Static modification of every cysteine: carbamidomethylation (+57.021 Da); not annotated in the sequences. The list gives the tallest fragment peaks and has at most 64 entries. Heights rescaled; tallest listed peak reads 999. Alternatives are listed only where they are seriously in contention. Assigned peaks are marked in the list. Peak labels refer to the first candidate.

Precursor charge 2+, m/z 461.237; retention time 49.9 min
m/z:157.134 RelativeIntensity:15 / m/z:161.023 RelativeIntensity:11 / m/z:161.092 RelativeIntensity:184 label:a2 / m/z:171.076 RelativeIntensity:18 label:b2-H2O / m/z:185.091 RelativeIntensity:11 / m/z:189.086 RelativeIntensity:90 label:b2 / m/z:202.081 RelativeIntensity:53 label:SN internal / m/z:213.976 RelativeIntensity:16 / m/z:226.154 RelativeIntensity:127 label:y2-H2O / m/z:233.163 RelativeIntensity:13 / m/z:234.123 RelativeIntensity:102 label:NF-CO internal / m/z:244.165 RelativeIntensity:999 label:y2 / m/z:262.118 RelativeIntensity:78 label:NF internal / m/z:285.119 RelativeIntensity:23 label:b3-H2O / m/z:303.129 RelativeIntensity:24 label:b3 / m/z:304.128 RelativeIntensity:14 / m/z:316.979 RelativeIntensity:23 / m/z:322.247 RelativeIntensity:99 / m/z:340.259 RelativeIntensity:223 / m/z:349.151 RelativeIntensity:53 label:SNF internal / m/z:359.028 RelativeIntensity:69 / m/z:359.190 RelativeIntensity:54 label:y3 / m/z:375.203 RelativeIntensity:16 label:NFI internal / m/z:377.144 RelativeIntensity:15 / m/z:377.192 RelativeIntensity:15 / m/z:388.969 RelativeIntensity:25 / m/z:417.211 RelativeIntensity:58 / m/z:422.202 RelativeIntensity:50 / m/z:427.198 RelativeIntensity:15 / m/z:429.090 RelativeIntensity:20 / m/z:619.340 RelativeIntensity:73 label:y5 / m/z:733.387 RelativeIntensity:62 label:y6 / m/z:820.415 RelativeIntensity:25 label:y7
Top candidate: TSNFIDPK
Probability: 98%
PTMs: none | Formula: C41H64N10O14 | Theoretical neutral mass: 920.4603 Da | Intensity explained: 74% | Backbone bonds with an ion: 5 of 7 | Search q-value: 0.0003 | Measured neutral mass: 920.459 Da | Residues the ladder does not order: F4-I5, P7-K8

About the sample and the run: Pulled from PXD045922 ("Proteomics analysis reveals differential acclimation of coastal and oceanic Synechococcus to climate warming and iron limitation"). Recorded for this sample: organism: Synechococcus sp; material: cells; medium: Aquil synthetic seawater. The enzyme used for digestion was trypsin. Measurements were performed with Q Exactive as the instrument.